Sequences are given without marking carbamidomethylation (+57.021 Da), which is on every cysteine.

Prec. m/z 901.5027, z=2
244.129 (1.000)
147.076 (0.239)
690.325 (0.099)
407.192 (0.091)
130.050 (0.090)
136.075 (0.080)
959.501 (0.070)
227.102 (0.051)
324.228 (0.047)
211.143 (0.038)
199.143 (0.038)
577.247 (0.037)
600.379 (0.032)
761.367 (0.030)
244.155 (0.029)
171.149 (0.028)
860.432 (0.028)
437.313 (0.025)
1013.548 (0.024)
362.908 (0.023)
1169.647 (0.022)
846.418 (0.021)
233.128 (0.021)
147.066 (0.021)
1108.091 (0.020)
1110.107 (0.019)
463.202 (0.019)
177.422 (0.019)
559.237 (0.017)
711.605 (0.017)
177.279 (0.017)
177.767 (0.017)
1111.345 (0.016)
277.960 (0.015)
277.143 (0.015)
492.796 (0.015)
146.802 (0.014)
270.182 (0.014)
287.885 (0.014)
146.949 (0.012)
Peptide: VVAPFMSNIPLLLYPQ (almost certain)
Mods: none
Molecular formula: C87H136N18O21S
Theoretical neutral mass: 1800.9848 Da
Error: +3.3 ppm
Explained intensity: 84%
Backbone bonds with an ion: 8 of 15
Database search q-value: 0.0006
Protein's organism: Mus musculus
Observed mass: 1800.991 Da
Peaks accounted for:
- 244.129: y2
- 147.076: y1
- 690.325: int(PFMSNI)
- 407.192: y3
- 130.050: y1-NH3
- 136.075: Imm-Y
- 959.501: b9
- 227.102: y2-NH3
- 324.228: int(IPL)
- 211.143: int(IP)
- 199.143: b2
- 577.247: int(PFMSN)
- 600.379: int(PLLLY)
- 171.149: a2
- 437.313: int(IPLL)
- 1169.647: b11
- 846.418: b8
- 463.202: int(PFMS)
- 270.182: b3

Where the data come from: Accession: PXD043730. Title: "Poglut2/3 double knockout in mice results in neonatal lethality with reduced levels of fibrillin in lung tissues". The sample was obtained from Mus musculus. Proteolytic enzyme: trypsin. Precursors were fragmented using HCD; instrument: Q Exactive.